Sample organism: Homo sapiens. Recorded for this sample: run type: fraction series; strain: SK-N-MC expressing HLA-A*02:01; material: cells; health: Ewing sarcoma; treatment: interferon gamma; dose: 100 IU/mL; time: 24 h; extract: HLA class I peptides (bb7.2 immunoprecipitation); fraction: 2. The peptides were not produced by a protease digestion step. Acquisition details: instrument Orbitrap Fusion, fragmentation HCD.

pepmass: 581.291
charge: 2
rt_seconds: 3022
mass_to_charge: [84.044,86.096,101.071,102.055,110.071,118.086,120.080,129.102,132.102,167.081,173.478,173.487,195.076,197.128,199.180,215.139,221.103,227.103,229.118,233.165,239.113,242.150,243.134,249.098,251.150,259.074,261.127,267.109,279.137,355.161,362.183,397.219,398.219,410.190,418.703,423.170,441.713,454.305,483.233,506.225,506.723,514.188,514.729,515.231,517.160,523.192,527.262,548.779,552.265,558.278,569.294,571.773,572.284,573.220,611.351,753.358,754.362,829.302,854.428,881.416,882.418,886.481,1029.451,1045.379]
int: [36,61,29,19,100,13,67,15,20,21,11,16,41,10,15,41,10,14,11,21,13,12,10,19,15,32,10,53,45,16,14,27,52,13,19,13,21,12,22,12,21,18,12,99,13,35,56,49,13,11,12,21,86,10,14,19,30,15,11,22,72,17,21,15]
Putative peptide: QM(ox)FQTIHQL, 99%
Modified residues: oxidation on M2 | Chemical formula: C51H80N14O15S | Calculated monoisotopic mass: 1160.5648 Da | Intensity explained: 31% | Observed mass: 1160.567 Da | Order taken from the database: Q1-M2, T5-I6, H7-Q8
Assigned peaks: Imm-H at 110.071, prec-H2O 2+ at 572.284, Imm-F at 120.080, Imm-L/I at 86.096, Imm-Q-NH3 at 84.044, b2-NH3 at 259.074, a1 at 101.071, y3 at 397.219, y1 at 132.102, y7 at 886.481, y5 at 611.351, b3 at 423.170, y2-H2O at 242.150, y2-NH3 at 243.134